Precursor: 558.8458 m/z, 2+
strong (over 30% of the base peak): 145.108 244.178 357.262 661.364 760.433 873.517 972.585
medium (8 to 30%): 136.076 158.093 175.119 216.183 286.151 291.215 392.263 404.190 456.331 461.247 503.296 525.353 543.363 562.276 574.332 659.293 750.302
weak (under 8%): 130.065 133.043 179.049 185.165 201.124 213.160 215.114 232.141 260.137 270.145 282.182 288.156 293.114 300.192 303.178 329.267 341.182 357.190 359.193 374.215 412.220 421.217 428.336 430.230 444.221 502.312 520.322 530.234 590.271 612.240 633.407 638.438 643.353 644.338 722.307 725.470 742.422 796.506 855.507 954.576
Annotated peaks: 145.11 -> tag ion | 158.09 -> y1-NH3 | 175.12 -> y1 | 185.17 -> internal LV-CO | 201.12 -> internal SL | 213.16 -> internal LV | 215.11 -> y2-NH3 | 216.18 -> a1 | 232.14 -> y2 | 244.18 -> b1 | 270.15 -> internal SLS-H2O | 282.18 -> internal LVS-H2O | 286.15 -> y3-NH3 | 288.16 -> internal SLS | 300.19 -> internal LVS | 303.18 -> y3 | 329.27 -> a2 | 357.19 -> y4-NH3 | 357.26 -> b2 | 359.19 -> internal SLSA | 374.22 -> y4 | 428.34 -> a3 | 444.22 -> y5-NH3 | 456.33 -> b3 | 461.25 -> y5 | 525.35 -> b4-H2O | 543.36 -> b4 | 574.33 -> y6 | 638.44 -> b5-H2O | 643.35 -> y7-H2O | 644.34 -> y7-NH3 | 661.36 -> y7 | 725.47 -> b6-H2O | 742.42 -> y8-H2O | 760.43 -> y8 | 796.51 -> b7-H2O | 855.51 -> y9-H2O | 873.52 -> y9
Likeliest peptide: (itraq4)-VLVSLSAAGR
Posterior probability: 99%
PTMs: an iTRAQ 4-plex tag on the N-terminus
Calculated monoisotopic mass: 1115.6784 Da
Bond coverage: 9 of 9
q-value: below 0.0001
Protein: Annexin A4 (Anxa4, P97429)
Residues: 151-160
Order taken from the database: none

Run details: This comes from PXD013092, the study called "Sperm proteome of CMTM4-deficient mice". Sample: Mus musculus. Sample conditions: material: sperm; itraq mix: Cmtm4 knockout and wild type. Proteins were digested with trypsin. Run on Q Exactive.